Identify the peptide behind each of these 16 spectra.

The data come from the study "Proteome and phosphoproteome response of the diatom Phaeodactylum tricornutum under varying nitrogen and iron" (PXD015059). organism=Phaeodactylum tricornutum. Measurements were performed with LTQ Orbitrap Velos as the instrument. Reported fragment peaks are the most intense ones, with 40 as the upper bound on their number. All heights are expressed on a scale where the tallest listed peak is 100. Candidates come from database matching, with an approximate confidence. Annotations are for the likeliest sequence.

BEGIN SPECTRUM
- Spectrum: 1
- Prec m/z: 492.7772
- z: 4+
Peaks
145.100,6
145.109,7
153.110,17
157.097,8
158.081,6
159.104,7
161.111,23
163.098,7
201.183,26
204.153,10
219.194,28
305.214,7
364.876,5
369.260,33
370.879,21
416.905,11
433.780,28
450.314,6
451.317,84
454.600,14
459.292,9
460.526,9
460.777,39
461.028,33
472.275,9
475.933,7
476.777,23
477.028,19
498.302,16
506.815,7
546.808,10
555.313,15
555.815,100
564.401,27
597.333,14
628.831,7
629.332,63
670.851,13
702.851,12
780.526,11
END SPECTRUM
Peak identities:
y1 +K(itraq8) 451.317
y2 +L 564.401
b1²⁺ +(itraq8)-K(itraq8) 369.260
b2²⁺ +E 433.780
b3²⁺ +E 498.302
b4²⁺ +D 555.815
b5²⁺ +M(ox) 629.332
b6²⁺ +M(ox) 702.851
b4-H2O²⁺ 546.808
p-CH4SO⁴⁺ 476.777
cleaved tag 305.214
p-CH4SO⁴⁺ M+1 477.028
Peptide: (itraq8)-K(itraq8)EEDM(ox)M(ox)LK(itraq8)
Confidence: high
Chemical formula: C63[13C]21H146N19[15N]3O26S2
Bonds covered: 7 of 7

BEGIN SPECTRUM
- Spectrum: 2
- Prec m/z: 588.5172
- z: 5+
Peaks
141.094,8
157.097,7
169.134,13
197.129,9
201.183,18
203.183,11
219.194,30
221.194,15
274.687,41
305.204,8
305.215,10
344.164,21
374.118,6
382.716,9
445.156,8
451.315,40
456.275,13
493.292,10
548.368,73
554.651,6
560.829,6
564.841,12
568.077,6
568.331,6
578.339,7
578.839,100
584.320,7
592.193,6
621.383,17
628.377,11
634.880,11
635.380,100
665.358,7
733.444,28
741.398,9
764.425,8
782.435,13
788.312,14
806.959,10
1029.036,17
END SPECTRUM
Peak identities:
y1 +K(itraq8) 451.315
y2 +P 548.368
y2²⁺ 274.687
y4 +M(ox)S 782.435
b2 +(itraq8)-ST 493.292
b6²⁺ 578.839
b9²⁺ +LPV 733.444
b10²⁺ +M(ox) 806.959
b14²⁺ 1029.036
y4-H2O 764.425
y4-H2O²⁺ 382.716
int. PV-CO 169.134
int. PV 197.129
int. PVM(ox) 344.164
int. EED 374.118
int. AEED 445.156
cleaved tag 305.215
Peptide: (itraq8)-STSSGK(itraq8)LPVM(ox)AEEDVM(ox)SPK(itraq8) as its M+1 isotope
Confidence: high
Chemical formula: C104[13C]21H213N30[15N]3O42S2
Bonds covered: 8 of 18

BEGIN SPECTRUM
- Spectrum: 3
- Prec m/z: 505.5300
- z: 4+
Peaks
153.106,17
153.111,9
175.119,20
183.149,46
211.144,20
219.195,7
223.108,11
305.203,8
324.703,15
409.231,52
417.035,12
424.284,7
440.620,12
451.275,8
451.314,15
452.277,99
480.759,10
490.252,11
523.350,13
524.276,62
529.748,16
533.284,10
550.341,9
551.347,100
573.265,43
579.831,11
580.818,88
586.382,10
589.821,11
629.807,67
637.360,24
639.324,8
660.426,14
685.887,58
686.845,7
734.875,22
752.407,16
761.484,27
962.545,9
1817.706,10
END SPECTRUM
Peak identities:
y1 +R 175.119
y3 +PH 409.231
y9²⁺ 529.748
y10²⁺ +S 573.265
y11²⁺ +L 629.807
y13²⁺ +PI 734.875
y13³⁺ 490.252
b1 +(itraq8)-F 452.277
b2 +V 551.347
b4 +PI 761.484
y9-H3PO4²⁺ 480.759
y10-H3PO4²⁺ 524.276
y11-H3PO4²⁺ 580.818
y12-H3PO4²⁺ 637.360
y13-H3PO4²⁺ 685.887
a1 424.284
a2 523.350
int. PI-CO 183.149
int. PI 211.144
Peptide: (itraq8)-FVPILSTGRPGT(ph)PHR
Confidence: fairly high
Other possibilities: (itraq8)-FVPILST(ph)GRPGTPHR [very low]
Same sequence; the site is what is uncertain.
Chemical formula: C81[13C]7H144N26[15N]O25P
Bonds covered: 7 of 14

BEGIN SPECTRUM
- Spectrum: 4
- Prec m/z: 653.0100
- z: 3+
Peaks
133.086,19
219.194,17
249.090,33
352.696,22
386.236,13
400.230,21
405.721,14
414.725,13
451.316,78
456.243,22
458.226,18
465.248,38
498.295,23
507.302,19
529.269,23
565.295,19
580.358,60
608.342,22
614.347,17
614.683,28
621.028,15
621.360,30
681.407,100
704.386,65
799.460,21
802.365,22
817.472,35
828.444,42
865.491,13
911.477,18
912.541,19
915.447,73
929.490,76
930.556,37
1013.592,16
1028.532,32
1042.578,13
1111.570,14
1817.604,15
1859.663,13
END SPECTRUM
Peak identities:
y1 +K(itraq8) 451.316
y2 +E 580.358
y3 +T 681.407
y4 +M(ox) 828.444
y4²⁺ 414.725
y5 +T 929.490
y5²⁺ 465.248
y6 +L 1042.578
b2 +(itraq8)-TT 507.302
b4 +S(ph)Q 802.365
b5 +L 915.447
b6 +L 1028.532
y4-H2O²⁺ 405.721
y5-CH4SO 865.491
y5-H2O 911.477
y5-H2O²⁺ 456.243
b4-H3PO4 704.386
b5-H3PO4 817.472
b6-H3PO4 930.556
b7-H2O 1111.570
int. TM(ox) 249.090
Peptide: (itraq8)-TTS(ph)QLLTM(ox)TEK(itraq8)
Confidence: fairly high
Other possibilities: (itraq8)-T(ph)TSQLLTM(ox)TEK(itraq8) [very low]
Same sequence; the site is what is uncertain.
Chemical formula: C66[13C]14H142N19[15N]2O30PS
Bonds covered: 8 of 10

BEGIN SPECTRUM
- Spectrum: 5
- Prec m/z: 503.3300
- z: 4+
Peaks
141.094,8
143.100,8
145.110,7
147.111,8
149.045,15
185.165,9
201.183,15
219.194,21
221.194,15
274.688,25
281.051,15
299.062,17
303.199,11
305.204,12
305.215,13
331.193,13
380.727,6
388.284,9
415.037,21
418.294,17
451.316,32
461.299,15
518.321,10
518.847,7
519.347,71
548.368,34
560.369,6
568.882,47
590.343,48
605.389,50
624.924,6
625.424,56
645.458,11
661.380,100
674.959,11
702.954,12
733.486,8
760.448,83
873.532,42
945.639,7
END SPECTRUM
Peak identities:
y1 +K(itraq8) 451.316
y2 +P 548.368
y2²⁺ 274.688
y3 +G 605.389
y3²⁺ 303.199
y4²⁺ +K(itraq8) 519.347
y5²⁺ +V 568.882
y6²⁺ +L 625.424
y7²⁺ +V 674.959
b1 +(itraq8)-I 418.294
b3 +GD 590.343
b4 +A 661.380
b5 +V 760.448
b6 +L 873.532
b8²⁺ +VK(itraq8) 702.954
y5-NH3²⁺ 560.369
int. LVK(itraq8) 645.458
cleaved tag 305.215
Peptide: (itraq8)-IGDAVLVK(itraq8)GPK(itraq8) as its M+1 isotope
Confidence: high
Chemical formula: C71[13C]21H161N22[15N]3O23
Bonds covered: 9 of 10

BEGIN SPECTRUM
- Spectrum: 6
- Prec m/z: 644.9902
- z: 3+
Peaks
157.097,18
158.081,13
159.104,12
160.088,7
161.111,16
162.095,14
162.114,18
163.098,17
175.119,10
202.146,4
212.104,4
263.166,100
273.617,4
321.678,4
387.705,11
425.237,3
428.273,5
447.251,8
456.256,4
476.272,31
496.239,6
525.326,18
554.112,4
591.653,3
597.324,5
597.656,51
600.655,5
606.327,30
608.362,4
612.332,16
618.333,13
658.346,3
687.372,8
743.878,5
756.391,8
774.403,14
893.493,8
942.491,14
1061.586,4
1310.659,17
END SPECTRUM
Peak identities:
y1 +R 175.119
y3 +PR 428.273
y4 +P 525.326
y4²⁺ 263.166
y8²⁺ 496.239
b2 +(itraq8)-GN 476.272
b4 +PN 687.372
b5 +S 774.403
b7 +PA 942.491
y5-H3PO4 608.362
y8-H3PO4 893.493
y8-H3PO4²⁺ 447.251
y10-H3PO4 1061.586
b5-H2O 756.391
b11-H3PO4 1310.659
p-H3PO4³⁺ 612.332
int. NP 212.104
Peptide: (itraq8)-GNPNSPAPSTT(ph)PPRR
Confidence: fairly high
Other possibilities: (itraq8)-GNPNSPAPS(ph)TTPPRR [very low]
Same sequence; the site is what is uncertain.
Chemical formula: C71[13C]7H130N26[15N]O28P
Bonds covered: 7 of 14

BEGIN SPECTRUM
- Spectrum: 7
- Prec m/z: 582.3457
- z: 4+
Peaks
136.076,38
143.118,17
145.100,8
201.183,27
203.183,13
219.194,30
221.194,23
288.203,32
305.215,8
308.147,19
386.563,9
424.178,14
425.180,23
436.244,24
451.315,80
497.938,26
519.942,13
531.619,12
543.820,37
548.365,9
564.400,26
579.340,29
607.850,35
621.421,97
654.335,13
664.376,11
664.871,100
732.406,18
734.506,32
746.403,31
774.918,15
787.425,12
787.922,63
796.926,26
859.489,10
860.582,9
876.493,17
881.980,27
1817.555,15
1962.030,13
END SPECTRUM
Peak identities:
y1 +K(itraq8) 451.315
y2 +L 564.400
y3 +G 621.421
y4 +L 734.506
b3 +(itraq8)-SFD 654.335
b4²⁺ +K(itraq8) 543.820
b5²⁺ +A 579.340
b6²⁺ +G 607.850
b7²⁺ +N 664.871
b8²⁺ +Y 746.403
b9²⁺ +T 796.926
b11²⁺ +LG 881.980
b9-H2O²⁺ 787.922
immonium Y 136.076
cleaved tag 305.215
Peptide: (itraq8)-SFDK(itraq8)AGNYTLGLK(itraq8)
Confidence: high
Chemical formula: C85[13C]21H172N25[15N]3O29
Bonds covered: 10 of 12

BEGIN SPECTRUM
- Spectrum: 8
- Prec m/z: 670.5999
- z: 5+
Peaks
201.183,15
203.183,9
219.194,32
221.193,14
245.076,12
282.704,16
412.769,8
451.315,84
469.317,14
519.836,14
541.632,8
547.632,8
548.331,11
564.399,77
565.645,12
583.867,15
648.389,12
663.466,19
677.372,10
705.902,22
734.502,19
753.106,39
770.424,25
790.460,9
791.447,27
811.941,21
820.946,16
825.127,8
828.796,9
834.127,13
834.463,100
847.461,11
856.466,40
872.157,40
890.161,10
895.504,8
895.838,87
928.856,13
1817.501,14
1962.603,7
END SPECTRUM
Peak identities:
y1 +K(itraq8) 451.315
y2 +L 564.399
y2²⁺ 282.704
y3 +V 663.466
y4 +A 734.502
b2²⁺ +(itraq8)-SK(itraq8) 412.769
b3²⁺ +L 469.317
b4²⁺ +T 519.836
b5²⁺ +Q 583.867
b6²⁺ +E 648.389
b7²⁺ +D 705.902
b8²⁺ +E 770.424
b9²⁺ +T 820.946
b10²⁺ +A 856.466
b12³⁺ +LK(itraq8) 753.106
b13³⁺ +D 791.447
b14³⁺ +E 834.463
b15³⁺ +I 872.157
b16³⁺ +A 895.838
b17³⁺ +V 928.856
b9-H2O²⁺ 811.941
b10-H2O²⁺ 847.461
int. ED 245.076
int. K(itraq8)D 548.331
int. K(itraq8)DE 677.372
int. LK(itraq8)DE 790.460
Peptide: (itraq8)-SK(itraq8)LTQEDETALK(itraq8)DEIAVLK(itraq8) as its M+1 isotope
Confidence: high
Chemical formula: C120[13C]28H255N35[15N]4O46
Bonds covered: 16 of 18

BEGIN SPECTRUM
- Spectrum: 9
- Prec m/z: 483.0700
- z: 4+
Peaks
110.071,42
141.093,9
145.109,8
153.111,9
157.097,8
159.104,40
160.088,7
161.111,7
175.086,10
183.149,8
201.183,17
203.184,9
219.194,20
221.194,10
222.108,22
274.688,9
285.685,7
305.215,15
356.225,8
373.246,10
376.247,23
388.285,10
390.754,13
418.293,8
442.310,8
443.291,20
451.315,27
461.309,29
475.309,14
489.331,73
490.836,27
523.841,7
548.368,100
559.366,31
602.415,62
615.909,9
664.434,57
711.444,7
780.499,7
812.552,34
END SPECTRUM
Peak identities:
y1 +K(itraq8) 451.315
y2 +P 548.368
y2²⁺ 274.688
y3²⁺ +K(itraq8) 490.836
y4²⁺ +H 559.366
y4³⁺ 373.246
y5²⁺ +L 615.909
y6²⁺ +P 664.434
y6³⁺ 443.291
b1 +(itraq8)-A 376.247
b2 +L 489.331
b3 +I 602.415
b5 +PL 812.552
b6²⁺ +H 475.309
b7³⁺ +K(itraq8) 461.309
int. PLHK(itraq8) 780.499
immonium H 110.071
cleaved tag 305.215
Peptide: (itraq8)-ALIPLHK(itraq8)PK(itraq8)
Confidence: high
Chemical formula: C70[13C]21H157N22[15N]3O19
Bonds covered: 8 of 8

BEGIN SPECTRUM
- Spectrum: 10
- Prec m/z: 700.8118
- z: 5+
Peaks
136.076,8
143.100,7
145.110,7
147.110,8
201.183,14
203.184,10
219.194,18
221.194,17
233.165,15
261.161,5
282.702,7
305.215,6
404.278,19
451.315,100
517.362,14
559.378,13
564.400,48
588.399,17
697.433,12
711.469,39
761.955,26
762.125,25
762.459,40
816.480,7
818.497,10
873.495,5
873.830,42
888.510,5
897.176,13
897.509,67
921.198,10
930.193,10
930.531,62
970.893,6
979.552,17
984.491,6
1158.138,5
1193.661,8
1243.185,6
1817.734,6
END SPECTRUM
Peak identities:
y1 +K(itraq8) 451.315
y2 +L 564.400
y2²⁺ 282.702
y3 +F 711.469
b1 +(itraq8)-V 404.278
b2 +I 517.362
b3 +A 588.399
b5²⁺ +PK(itraq8) 559.378
b7²⁺ +FE 697.433
b8²⁺ +E 761.955
b9²⁺ +L 818.497
b12³⁺ +SEK(itraq8) 762.125
b13³⁺ +Y 816.480
b15³⁺ +GD 873.830
b16³⁺ +A 897.509
b17³⁺ +V 930.531
b18³⁺ +F 979.552
int. FL-CO 233.165
int. FL 261.161
int. LSEK(itraq8) 762.459
immonium Y 136.076
cleaved tag 305.215
Peptide: (itraq8)-VIAPK(itraq8)FEELSEK(itraq8)YGDAVFLK(itraq8)
Confidence: high
Chemical formula: C136[13C]28H263N35[15N]4O43
Bonds covered: 14 of 19

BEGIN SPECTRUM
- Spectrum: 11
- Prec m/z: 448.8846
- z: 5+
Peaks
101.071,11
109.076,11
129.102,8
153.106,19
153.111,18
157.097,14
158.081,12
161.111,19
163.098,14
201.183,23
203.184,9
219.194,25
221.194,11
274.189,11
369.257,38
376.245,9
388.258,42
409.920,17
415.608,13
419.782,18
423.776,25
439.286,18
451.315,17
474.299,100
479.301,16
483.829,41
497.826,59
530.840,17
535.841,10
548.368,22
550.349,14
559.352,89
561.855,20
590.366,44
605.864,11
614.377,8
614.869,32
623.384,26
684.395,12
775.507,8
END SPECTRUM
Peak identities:
y1 +K(itraq8) 451.315
y4 +PAR 775.507
y4²⁺ 388.258
y5²⁺ +A 423.776
y6²⁺ +T 474.299
y7²⁺ +L 530.840
y8²⁺ +G 559.352
y9²⁺ +Q 623.384
b1²⁺ +(itraq8)-K(itraq8) 369.257
b2²⁺ +T 419.782
b4²⁺ +GV 497.826
b5²⁺ +Q 561.855
b6²⁺ +G 590.366
y8-H2O²⁺ 550.349
y9-H2O²⁺ 614.377
y9-NH3²⁺ 614.869
b3-H2O²⁺ 439.286
int. GV-CO 129.102
int. GV 157.097
immonium Q 101.071
Peptide: (itraq8)-K(itraq8)TGVQGLTAPARK(itraq8) as its M+1 isotope
Confidence: high
Chemical formula: C78[13C]21H175N28[15N]3O26
Bonds covered: 9 of 12

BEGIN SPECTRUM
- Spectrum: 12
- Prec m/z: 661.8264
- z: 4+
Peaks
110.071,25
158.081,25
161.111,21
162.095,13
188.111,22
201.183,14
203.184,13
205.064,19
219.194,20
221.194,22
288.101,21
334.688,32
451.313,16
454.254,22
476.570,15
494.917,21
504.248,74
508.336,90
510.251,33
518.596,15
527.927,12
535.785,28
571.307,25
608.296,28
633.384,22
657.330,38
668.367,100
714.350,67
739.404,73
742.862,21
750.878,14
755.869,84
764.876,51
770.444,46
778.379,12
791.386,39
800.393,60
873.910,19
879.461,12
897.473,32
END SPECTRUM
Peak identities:
y1 +K(itraq8) 451.313
y2 +G 508.336
y3 +C(cam) 668.367
y3²⁺ 334.688
y4 +A 739.404
y6 +GT 897.473
b3 +(itraq8)-TQV 633.384
b4 +H 770.444
b5²⁺ +H 454.254
b6²⁺ +Y 535.785
b7²⁺ +A 571.307
b9²⁺ +GD 657.330
b10²⁺ +N 714.350
b10³⁺ 476.570
b11²⁺ +T 764.876
b11³⁺ 510.251
b12²⁺ +A 800.393
b13²⁺ +M(ox) 873.910
y6-H2O 879.461
b11-H2O²⁺ 755.869
b12-H2O²⁺ 791.386
int. M(ox)G 205.064
immonium H 110.071
Peptide: (itraq8)-TQVHHYAGDNTAM(ox)GTAC(cam)GK(itraq8) as its M+1 isotope
Confidence: high
Chemical formula: C96[13C]14H175N33[15N]2O36S2
Bonds covered: 14 of 18

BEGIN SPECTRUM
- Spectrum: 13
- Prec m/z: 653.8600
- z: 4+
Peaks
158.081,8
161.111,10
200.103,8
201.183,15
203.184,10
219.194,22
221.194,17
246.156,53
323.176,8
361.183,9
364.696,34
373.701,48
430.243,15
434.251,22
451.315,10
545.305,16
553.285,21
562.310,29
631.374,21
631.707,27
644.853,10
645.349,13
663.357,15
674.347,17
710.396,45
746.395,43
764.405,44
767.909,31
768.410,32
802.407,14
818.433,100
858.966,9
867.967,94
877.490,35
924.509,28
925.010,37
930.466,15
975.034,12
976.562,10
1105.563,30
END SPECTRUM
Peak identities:
y2 +AR 246.156
y3 +D 361.183
y5 +AI 545.305
y6 +E 674.347
y7 +Q 802.407
y8 +Q 930.466
y10²⁺ +GK(itraq8) 710.396
y11²⁺ +D 767.909
y12²⁺ +T 818.433
y13²⁺ +V 867.967
y14²⁺ +I 924.509
y15²⁺ +T 975.034
b1 +(itraq8)-E 434.251
b2 +Q 562.310
b3 +T 663.357
b4 +T 764.405
b5 +I 877.490
b6 +V 976.562
y13-H2O²⁺ 858.966
b3-H2O 645.349
b4-H2O 746.395
y11²⁺ M+1 768.410
y14²⁺ M+1 925.010
Peptide: (itraq8)-EQTTIVTDGK(itraq8)QQEAIDAR as its M+1 isotope
Confidence: high
Chemical formula: C96[13C]14H187N31[15N]2O39
Bonds covered: 14 of 17

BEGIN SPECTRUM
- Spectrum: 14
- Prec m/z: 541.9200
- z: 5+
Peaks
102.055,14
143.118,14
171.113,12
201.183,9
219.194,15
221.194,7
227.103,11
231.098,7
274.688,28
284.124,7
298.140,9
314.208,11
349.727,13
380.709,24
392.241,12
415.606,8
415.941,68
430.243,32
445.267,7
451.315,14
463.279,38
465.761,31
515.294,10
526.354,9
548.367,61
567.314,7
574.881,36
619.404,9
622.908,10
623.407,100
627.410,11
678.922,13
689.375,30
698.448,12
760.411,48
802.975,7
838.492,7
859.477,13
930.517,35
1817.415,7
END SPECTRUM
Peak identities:
y1 +K(itraq8) 451.315
y2 +P 548.367
y2²⁺ 274.688
y3 +A 619.404
y4²⁺ +K(itraq8) 526.354
y5²⁺ +P 574.881
y6²⁺ +P 623.407
y6³⁺ 415.941
y9²⁺ +TEE 802.975
y10²⁺ +A 838.492
b1 +(itraq8)-S 392.241
b2 +A 463.279
b4 +PE 689.375
b5 +A 760.411
b6 +V 859.477
b7 +A 930.517
y7-H2O²⁺ 678.922
b2-H2O 445.267
int. AV-CO 143.118
int. AV 171.113
int. PE 227.103
int. TE 231.098
int. APE 298.140
int. PEAVAV 567.314
int. PPK(itraq8) 627.410
int. PPK(itraq8)A 698.448
immonium E 102.055
Peptide: (itraq8)-SAPEAVAVATEEPPK(itraq8)APK(itraq8) as its M+1 isotope
Confidence: high
Chemical formula: C100[13C]21H202N29[15N]3O36
Bonds covered: 14 of 17

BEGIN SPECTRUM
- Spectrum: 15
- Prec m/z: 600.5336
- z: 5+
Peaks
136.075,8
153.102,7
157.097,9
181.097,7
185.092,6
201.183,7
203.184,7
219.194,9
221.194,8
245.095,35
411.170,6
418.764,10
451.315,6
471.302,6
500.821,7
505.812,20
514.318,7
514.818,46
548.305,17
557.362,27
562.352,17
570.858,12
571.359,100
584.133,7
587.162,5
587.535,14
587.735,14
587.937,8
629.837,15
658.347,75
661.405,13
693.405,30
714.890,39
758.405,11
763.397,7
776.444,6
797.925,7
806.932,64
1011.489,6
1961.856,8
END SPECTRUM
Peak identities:
y4²⁺ 418.764
y7²⁺ +GSD 548.305
y8²⁺ +Y 629.837
y9²⁺ +G 658.347
y10²⁺ +I 714.890
y11²⁺ +S 758.405
y12²⁺ +P 806.932
b3²⁺ +(itraq8)-FK(itraq8)G 471.302
b4²⁺ +S 514.818
b5²⁺ +I 571.359
b7²⁺ +PM(ox) 693.405
y12-H2O²⁺ 797.925
b4-H2O²⁺ 505.812
b5-H2O²⁺ 562.352
b9-H2O²⁺ 776.444
p-CH4SO⁵⁺ 587.535
int. PS-CO 157.097
int. PS 185.092
int. PM(ox) 245.095
immonium Y 136.075
p-CH4SO⁵⁺ M+1 587.735
p-CH4SO⁵⁺ M+2 587.937
Peptide: (itraq8)-FK(itraq8)GSIPM(ox)PSIGYGSDK(itraq8)QTR as its M+1 isotope
Confidence: fairly high
Other possibilities: (itraq8)-FK(itraq8)GSIP(ox)MPSIGYGSDK(itraq8)QTR as its M+1 isotope [very low]
Same sequence; the site is what is uncertain.
Chemical formula: C112[13C]21H217N34[15N]3O38S
Bonds covered: 10 of 18

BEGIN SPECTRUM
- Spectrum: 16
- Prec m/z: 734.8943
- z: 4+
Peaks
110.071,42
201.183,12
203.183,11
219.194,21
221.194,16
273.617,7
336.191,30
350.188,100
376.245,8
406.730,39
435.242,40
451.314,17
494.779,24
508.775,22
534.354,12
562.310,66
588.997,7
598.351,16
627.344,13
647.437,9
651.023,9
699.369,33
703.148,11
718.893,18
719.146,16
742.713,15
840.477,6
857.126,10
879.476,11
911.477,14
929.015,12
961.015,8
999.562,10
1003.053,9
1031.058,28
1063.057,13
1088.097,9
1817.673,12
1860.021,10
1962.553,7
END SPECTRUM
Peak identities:
y1 +K(itraq8) 451.314
y2 +M(ox) 598.351
y4 +EL 840.477
y10²⁺ 911.477
y11²⁺ +V 961.015
y13²⁺ +GF 1063.057
b1 +(itraq8)-A 376.245
b3 +AD 562.310
b4 +H 699.369
b4²⁺ 350.188
b5²⁺ +L 406.730
b6²⁺ +G 435.242
b7²⁺ +F 508.775
b15³⁺ 742.713
y2-CH4SO 534.354
y3-CH4SO 647.437
y10-CH4SO²⁺ 879.476
y11-CH4SO²⁺ 929.015
y13-CH4SO²⁺ 1031.058
p-CH4SO⁴⁺ 718.893
immonium H 110.071
p-CH4SO⁴⁺ M+1 719.146
Peptide: (itraq8)-AADHLGFVSK(itraq8)EDAM(ox)ELM(ox)K(itraq8)
Confidence: high
Chemical formula: C107[13C]21H210N31[15N]3O39S2
Bonds covered: 11 of 17